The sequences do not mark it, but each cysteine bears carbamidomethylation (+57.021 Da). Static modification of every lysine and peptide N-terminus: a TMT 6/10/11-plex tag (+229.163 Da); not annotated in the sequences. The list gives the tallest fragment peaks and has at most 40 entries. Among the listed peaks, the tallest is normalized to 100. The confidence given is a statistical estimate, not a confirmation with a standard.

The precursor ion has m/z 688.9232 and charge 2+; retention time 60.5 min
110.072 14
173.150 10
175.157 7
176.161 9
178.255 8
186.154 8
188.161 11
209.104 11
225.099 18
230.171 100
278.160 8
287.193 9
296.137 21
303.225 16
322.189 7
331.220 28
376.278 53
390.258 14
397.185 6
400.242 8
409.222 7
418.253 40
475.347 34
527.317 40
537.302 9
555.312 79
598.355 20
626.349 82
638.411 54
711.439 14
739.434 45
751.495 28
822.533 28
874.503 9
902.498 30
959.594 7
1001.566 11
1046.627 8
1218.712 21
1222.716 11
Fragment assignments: 376.278 y1 | 475.347 y2 | 638.411 y3 | 751.495 y4 | 822.533 y5 | 959.594 y6 | 1046.627 y7 | 331.220 b1 | 418.253 b2 | 555.312 b3 | 626.349 b4 | 739.434 b5 | 902.498 b6 | 1001.566 b7 | 400.242 b2-H2O | 537.302 b3-H2O | 303.225 a1 | 390.258 a2 | 527.317 a3 | 598.355 a4 | 711.439 a5 | 874.503 a6 | 209.104 internal HA | 225.099 internal SH | 296.137 internal SHA | 322.189 internal HAI | 409.222 internal SHAI | 110.072 H immonium | 230.171 tag ion
ID: TSHAIYVK
Estimated probability: 99%
Other possibilities: -
Theoretical neutral mass: 1375.8229 Da
Precursor error: +6.5 ppm
Matched intensity: 89%
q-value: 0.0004
Protein match: Isoleucine--tRNA ligase (ileS, B8FT35)
Residues: 205-212
Taxon: Desulfitobacterium hafniense
Stretches of unproven order: none

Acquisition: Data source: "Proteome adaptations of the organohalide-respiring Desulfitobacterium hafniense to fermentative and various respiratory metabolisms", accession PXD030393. Taxonomy: Desulfitobacterium hafniense DCB-2. Sample details: strain: DCB-2; material: cells; extract: OFF-Gel peptide fraction; fraction: 12. Proteolysis was carried out with trypsin. Recorded with HCD fragmentation (instrument: Orbitrap Fusion Lumos).